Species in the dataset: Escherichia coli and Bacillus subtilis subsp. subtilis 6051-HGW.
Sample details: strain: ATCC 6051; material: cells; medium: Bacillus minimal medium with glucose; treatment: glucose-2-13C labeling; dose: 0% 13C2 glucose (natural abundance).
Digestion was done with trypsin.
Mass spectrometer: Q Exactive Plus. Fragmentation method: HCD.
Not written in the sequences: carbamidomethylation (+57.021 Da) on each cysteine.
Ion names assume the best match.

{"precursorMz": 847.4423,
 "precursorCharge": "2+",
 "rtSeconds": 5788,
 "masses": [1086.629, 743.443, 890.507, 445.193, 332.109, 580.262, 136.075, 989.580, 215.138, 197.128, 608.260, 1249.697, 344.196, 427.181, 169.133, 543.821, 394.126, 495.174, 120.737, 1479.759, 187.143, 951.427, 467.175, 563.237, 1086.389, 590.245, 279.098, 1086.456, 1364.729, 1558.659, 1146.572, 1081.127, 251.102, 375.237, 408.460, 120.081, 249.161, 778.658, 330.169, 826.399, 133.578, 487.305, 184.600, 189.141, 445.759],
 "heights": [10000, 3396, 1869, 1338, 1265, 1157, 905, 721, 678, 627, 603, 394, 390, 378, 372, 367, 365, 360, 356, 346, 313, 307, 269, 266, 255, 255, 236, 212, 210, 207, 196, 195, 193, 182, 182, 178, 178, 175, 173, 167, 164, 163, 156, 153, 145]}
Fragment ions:
120.081	imm(F)
136.075	imm(Y)
187.143	a2
197.128	b2-H2O
215.138	b2
251.102	int DY-CO
279.098	int DY
330.169	b3
332.109	int TDD
344.196	int PVF
375.237	y3
394.126	int DDY
427.181	b4-H2O
445.193	b4
445.759	y8++
495.174	int TDDY
543.821	y10++
580.262	a5
590.245	b5-H2O
608.260	b5
743.443	y7
890.507	y8
989.580	y9
1086.629	y10
1249.697	y11
1364.729	y12
1479.759	y13
Assignment: LTDDYPVFPISAVTR
Chance of being right: 99%
Lower-ranked matches: none found
Modified residues: none; Formula: C78H120N18O24; Calculated monoisotopic mass: 1692.8723 Da; Error: -1.3 ppm; Intensity explained: 87%; Bond coverage: 8 of 14; Protein: GTPase Obg (obg, P20964); Taxon: Bacillus subtilis; Measured neutral mass: 1692.870 Da